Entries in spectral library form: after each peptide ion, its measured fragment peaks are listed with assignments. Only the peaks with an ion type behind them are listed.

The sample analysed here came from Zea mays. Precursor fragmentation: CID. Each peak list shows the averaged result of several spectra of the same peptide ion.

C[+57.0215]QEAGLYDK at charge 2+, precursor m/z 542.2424
[244.1268]=7 [y(2)-H2O]
[262.1358]=15 [y(2)]
[418.1355]=27 [b(3)]
[425.1988]=22 [y(3)]
[489.1673]=13 [b(4)]
[533.7229]=16 [parent-NH3^2+]
[538.2855]=12 [y(4)]
[595.3010]=47 [y(5)]
[641.2607]=12 [b(6)-H2O]
[659.2718]=5 [b(6)]
[666.3358]=90 [y(6)]
[777.3629]=14 [y(7)-H2O]
[795.3749]=100 [y(7)]
[822.3326]=16 [b(7)]
[906.4150]=39 [y(8)-NH3]
P(correct): 99%